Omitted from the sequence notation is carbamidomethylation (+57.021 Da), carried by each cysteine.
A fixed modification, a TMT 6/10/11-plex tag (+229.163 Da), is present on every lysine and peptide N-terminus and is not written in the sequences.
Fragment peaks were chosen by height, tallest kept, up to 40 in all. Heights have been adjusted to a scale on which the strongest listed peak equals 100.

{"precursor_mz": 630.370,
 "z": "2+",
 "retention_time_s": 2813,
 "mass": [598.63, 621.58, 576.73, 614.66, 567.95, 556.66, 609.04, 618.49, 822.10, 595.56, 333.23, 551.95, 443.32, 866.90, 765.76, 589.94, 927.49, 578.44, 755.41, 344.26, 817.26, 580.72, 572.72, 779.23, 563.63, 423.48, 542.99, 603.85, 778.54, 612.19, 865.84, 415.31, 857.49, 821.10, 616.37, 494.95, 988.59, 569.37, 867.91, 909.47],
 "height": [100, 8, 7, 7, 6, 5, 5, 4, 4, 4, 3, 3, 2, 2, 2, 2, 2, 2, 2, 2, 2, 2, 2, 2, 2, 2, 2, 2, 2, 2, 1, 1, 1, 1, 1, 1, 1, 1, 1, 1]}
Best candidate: NVIAPLM[Oxidation]TR
How sure: 85%
Other possibilities: none of these (prob. 15%)
Modifications: oxidation on M7 | Molecular formula: C52[13C]4H99N14[15N]O15S | Matched intensity: 5% | Cleavages seen: 1 of 8 | Organism: Homo sapiens
Fragment assignments: 443.32 is b2, 621.58 is precursor-H2O^2

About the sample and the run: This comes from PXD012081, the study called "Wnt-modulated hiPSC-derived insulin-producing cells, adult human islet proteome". In terms of species, the sample is from Homo sapiens. Protease used: trypsin. Mass spectrometer: Orbitrap Fusion. Fragmentation method: CID. Fragment m/z values are accurate only to about 0.5.